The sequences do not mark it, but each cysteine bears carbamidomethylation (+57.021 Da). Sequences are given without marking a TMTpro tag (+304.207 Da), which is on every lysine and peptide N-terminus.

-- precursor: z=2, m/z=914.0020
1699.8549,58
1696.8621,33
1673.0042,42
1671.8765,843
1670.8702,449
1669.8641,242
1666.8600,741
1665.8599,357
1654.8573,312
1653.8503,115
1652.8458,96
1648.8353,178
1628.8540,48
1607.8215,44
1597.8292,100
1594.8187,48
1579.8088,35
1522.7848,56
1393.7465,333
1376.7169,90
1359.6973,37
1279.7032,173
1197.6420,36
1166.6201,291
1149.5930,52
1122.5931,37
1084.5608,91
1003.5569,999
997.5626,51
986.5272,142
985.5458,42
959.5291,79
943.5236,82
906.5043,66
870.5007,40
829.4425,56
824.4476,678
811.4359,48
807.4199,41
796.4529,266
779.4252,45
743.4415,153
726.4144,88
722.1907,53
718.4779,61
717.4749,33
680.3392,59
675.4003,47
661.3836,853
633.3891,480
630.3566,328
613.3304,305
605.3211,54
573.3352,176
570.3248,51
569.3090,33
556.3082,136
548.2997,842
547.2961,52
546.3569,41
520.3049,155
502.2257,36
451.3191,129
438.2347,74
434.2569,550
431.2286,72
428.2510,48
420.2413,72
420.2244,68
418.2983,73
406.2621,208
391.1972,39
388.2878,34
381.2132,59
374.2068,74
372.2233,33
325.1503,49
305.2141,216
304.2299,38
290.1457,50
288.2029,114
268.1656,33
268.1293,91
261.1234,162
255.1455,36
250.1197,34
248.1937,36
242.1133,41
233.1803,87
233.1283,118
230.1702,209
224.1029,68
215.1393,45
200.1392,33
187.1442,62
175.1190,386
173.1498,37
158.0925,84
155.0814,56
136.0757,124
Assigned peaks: 1003.5569 (y9) | 661.3836 (b3) | 548.2997 (b2) | 824.4476 (b4) | 434.2569 (b1) | 633.3891 (a3) | 175.1190 (y1) | 1393.7465 (y12) | 630.3566 (y6) | 613.3304 (y6-17) | 1166.6201 (y10) | 796.4529 (a4) | 305.2141 (whole tag) | 406.2621 (a1) | 573.3352 (y5) | 1279.7032 (y11) | 261.1234 (int YP) | 520.3049 (a2) | 743.4415 (y7) | 986.5272 (y9-17) | 556.3082 (y5-17) | 136.0757 (Y immonium) | 233.1283 (int YP-28) | 288.2029 (y2) | 1084.5608 (b6) | 1376.7169 (y12-17) | 726.4144 (y7-17) | 158.0925 (y1-17) | 374.2068 (int LYP) | 431.2286 (int PYLG) | 224.1029 (int GPS-18) | 906.5043 (y8) | 187.1442 (int TL-28) | 1522.7848 (b11-17) | 155.0814 (int GP) | 1149.5930 (y10-17) | 215.1393 (int TL) | 985.5458 (y9-18) | 242.1133 (int GPS) | 807.4199 (b4-17) | 391.1972 (int NLY) | 1197.6420 (b7) | 372.2233 (y7^2) | 268.1656 (int LGP)
First choice: ENLYPYLGPSTLR - secure
Elemental formula: C78[13C]7H132N18[15N]2O24 | Mass error: -0.2 ppm | Intensity explained: 61%

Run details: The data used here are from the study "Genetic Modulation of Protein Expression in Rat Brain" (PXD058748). The sample was sourced from Rattus norvegicus. Sample details: material: whole brain. Proteolysis was carried out with trypsin. Fragmentation by HCD; spectra measured on Orbitrap Fusion.